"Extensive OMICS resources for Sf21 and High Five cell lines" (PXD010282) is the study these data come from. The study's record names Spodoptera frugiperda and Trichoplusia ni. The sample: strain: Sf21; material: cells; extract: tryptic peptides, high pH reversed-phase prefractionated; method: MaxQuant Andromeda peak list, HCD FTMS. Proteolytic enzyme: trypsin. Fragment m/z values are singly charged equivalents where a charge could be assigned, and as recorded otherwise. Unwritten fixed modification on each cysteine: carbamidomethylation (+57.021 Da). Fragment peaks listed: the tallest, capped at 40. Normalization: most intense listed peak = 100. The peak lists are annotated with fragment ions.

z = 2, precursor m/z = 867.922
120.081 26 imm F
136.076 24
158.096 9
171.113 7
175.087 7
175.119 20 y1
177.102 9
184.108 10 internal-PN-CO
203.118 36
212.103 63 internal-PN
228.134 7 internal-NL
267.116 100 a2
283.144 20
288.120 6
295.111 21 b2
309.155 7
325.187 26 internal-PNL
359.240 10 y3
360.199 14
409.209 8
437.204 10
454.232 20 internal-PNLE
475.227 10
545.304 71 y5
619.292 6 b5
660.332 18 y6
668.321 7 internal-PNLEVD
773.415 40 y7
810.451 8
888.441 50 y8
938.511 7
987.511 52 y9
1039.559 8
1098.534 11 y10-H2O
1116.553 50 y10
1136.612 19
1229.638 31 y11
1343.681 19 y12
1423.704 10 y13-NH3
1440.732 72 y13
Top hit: M[+15.9949]FPNLEVDIDGELAR
Posterior probability: 0.99
Formula: C75H119N19O26S
Theoretical neutral mass: 1733.8294 Da
Bonds covered: 11 of 14
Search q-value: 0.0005
Species: Spodoptera frugiperda
Observed mass: 1733.829 Da
Residues whose order the peaks leave open: M1-F2, G11-E12, L13-A14